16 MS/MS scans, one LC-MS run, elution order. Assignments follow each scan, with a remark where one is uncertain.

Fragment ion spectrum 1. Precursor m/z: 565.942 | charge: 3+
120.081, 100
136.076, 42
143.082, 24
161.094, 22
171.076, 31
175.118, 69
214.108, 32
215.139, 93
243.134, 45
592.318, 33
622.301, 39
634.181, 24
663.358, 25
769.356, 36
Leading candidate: LEENTGGAGGFATGMKR, very likely
Modifications: none; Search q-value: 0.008
Annotated peaks: 120.081 (Imm-F) | 215.139 (a2) | 175.118 (y1) | 243.134 (b2) | 592.318 (y5) | 663.358 (y6)

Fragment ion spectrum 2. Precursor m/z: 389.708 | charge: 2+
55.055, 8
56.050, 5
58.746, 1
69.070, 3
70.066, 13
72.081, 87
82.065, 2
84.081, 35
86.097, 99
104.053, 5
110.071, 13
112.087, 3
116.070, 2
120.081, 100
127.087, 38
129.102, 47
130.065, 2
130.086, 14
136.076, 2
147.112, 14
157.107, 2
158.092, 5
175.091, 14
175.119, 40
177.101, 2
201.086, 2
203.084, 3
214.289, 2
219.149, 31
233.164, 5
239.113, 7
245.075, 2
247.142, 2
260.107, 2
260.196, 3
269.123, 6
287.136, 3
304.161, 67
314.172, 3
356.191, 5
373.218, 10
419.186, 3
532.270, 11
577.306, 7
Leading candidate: none found

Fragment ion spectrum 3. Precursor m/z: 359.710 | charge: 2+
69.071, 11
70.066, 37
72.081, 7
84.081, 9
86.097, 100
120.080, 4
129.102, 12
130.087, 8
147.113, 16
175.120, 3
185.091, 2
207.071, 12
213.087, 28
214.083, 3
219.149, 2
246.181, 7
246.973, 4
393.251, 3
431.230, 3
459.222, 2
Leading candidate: none found

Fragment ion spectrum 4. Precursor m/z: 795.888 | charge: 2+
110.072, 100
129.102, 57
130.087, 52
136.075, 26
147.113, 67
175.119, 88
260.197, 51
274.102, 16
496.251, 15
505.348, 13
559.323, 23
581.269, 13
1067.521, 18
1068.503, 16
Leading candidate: EGSLHGIDEYTELK, very likely
Modifications: none; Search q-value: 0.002
Annotated peaks: 110.072 (Imm-H) | 147.113 (y1) | 129.102 (y1-H2O) | 130.087 (y1-NH3) | 260.197 (y2) | 136.075 (Imm-Y) | 1067.521 (y9) | 274.102 (b3) | 581.269 (b6)

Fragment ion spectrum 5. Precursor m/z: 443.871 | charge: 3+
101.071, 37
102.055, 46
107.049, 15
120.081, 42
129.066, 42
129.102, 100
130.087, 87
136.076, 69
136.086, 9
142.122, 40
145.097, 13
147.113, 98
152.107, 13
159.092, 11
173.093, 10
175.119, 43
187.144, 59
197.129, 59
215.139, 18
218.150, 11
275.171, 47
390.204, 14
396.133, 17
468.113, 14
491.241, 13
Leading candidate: unknown

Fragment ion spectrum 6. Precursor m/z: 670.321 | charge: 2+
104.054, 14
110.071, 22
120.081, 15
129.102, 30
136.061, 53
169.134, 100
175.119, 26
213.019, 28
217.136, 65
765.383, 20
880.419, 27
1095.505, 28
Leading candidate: LMSQDSFADVAR, very likely
Modifications: none; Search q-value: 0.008
Annotated peaks: 217.136 (a2) | 1095.505 (y10) | 880.419 (y8) | 175.119 (y1) | 765.383 (y7) | 120.081 (Imm-F) | 104.054 (Imm-M)

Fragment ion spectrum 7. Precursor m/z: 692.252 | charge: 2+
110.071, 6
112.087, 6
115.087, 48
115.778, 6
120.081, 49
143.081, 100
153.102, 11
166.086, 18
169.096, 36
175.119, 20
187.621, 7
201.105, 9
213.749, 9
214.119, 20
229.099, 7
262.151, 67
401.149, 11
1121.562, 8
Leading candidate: no reliable match

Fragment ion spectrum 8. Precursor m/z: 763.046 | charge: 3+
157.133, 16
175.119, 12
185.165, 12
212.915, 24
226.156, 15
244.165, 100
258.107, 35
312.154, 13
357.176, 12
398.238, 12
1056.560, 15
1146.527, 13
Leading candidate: AGEVVQAVTTANPSDGFNDAVPK, toss-up
Annotated peaks: 244.165 (y2) | 258.107 (b3) | 226.156 (y2-H2O) | 1146.527 (y11) | 357.176 (b4) | 398.238 (int VVQA)

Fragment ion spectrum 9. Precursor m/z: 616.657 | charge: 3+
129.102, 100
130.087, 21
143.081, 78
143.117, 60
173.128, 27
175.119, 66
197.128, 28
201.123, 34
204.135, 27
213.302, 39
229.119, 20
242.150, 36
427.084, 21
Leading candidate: AAVAAVVDRFDREWSR, toss-up
Annotated peaks: 143.081 (b2) | 175.119 (y1) | 242.150 (b3)

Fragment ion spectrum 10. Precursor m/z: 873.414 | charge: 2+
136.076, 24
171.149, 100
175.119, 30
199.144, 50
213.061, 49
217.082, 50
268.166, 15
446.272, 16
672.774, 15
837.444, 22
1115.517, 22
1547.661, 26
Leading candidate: VVSESEYDDYLASLR, very likely
Modifications: none; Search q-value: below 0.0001
Annotated peaks: 171.149 (a2) | 217.082 (int SE) | 199.144 (b2) | 175.119 (y1) | 1547.661 (y13) | 136.076 (Imm-Y) | 837.444 (y7) | 1115.517 (y9) | 446.272 (y4) | 268.166 (b3-H2O)

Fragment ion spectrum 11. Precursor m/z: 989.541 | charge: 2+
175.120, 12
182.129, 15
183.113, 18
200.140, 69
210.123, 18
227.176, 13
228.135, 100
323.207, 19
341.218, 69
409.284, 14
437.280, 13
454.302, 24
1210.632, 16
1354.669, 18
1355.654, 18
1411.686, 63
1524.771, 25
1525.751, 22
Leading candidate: QVIIIGSGPAGYTAAVYAAR, very likely
Modifications: none; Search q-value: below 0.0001
Annotated peaks: 228.135 (b2) | 200.140 (a2) | 341.218 (b3) | 1411.686 (y15) | 1524.771 (y16) | 454.302 (b4) | 323.207 (b3-H2O) | 1354.669 (y14) | 210.123 (b2-H2O) | 1210.632 (y12) | 437.280 (b4-NH3) | 227.176 (int II) | 175.120 (y1)

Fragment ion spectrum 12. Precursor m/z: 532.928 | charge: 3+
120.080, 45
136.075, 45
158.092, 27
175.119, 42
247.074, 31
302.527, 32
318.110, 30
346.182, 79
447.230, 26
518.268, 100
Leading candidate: MDAIYTAEALATGGGR, very likely
Modifications: none; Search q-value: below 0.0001
Annotated peaks: 518.268 (y6) | 346.182 (y4) | 136.075 (Imm-Y) | 175.119 (y1) | 247.074 (b2) | 318.110 (b3) | 158.092 (y1-NH3) | 447.230 (y5)

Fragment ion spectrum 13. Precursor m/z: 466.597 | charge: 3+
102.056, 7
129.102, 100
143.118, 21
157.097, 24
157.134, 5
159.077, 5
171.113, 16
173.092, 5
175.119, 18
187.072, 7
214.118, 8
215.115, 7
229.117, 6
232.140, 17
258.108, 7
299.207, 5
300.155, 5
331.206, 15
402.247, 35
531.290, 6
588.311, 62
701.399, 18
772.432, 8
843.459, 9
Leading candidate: GVGLVEAALGEAVGR, near certain
Modifications: none; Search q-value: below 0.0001
Annotated peaks: 129.102 (a2) | 588.311 (y6) | 402.247 (y4) | 157.097 (b2) | 143.118 (int GL-CO) | 701.399 (y7) | 175.119 (y1) | 232.140 (y2) | 171.113 (int GL) | 331.206 (y3) | 843.459 (y9) | 772.432 (y8) | 214.118 (b3) | 102.056 (Imm-E) | 258.108 (int GEA) | 187.072 (int GE) | 215.115 (y2-NH3) | 531.290 (y5) | 229.117 (int VE) | 159.077 (int GE-CO) | 300.155 (int VEA)

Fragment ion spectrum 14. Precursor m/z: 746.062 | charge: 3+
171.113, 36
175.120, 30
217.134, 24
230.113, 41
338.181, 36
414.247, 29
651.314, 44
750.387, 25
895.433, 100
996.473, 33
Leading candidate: GLTQITLGNTQITPFPSEYR, very likely
Modifications: none; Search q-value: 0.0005
Annotated peaks: 895.433 (y7) | 651.314 (y5) | 230.113 (int TQ) | 338.181 (y2) | 171.113 (b2) | 996.473 (y8) | 175.120 (y1)

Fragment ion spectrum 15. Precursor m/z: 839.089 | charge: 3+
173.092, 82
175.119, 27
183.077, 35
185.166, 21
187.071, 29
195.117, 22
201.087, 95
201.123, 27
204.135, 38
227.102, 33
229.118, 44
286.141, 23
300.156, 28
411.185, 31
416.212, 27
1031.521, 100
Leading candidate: EAIDAVIDLENMGLPFNRTPDGK, toss-up
Annotated peaks: 1031.521 (y9) | 201.087 (b2) | 173.092 (a2) | 229.118 (int ID) | 204.135 (y2) | 183.077 (b2-H2O) | 411.185 (b4-H2O) | 187.071 (int DA) | 300.156 (int AID) | 416.212 (y4) | 201.123 (int ID-CO) | 286.141 (int DAV)

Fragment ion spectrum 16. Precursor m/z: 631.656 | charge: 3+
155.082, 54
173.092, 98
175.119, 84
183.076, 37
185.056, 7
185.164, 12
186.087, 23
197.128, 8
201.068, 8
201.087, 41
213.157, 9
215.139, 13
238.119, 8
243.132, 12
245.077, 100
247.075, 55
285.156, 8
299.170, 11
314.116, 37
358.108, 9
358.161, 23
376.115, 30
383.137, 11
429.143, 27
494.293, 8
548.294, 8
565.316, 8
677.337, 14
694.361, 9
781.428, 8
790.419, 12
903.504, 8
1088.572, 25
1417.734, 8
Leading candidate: EAMDELVANLIEAYRR, very likely
Modifications: none; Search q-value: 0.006
Annotated peaks: 245.077 (int DE) | 173.092 (a2) | 175.119 (y1) | 247.075 (int MD) | 201.087 (b2) | 183.076 (b2-H2O) | 314.116 (b3-H2O) | 376.115 (int MDE) | 429.143 (b4-H2O) | 1088.572 (y9-NH3) | 358.161 (int DEL) | 186.087 (int AN) | 677.337 (y5-NH3) | 215.139 (int EL-CO) | 790.419 (y6-NH3) | 243.132 (int EL) | 299.170 (int ANL) | 694.361 (y5) | 358.108 (int MDE-H2O) | 285.156 (int VAN) | 565.316 (y4) | 781.428 (y13++) | 903.504 (y7-NH3) | 494.293 (y3) | 548.294 (y4-NH3)

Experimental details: The sample material stems from Microbacterium sp. LEw-1055. Sample conditions: strain: Viu22. Enzyme used for proteolysis: trypsin. The mass spectrometer used for acquisition was Q Exactive HF.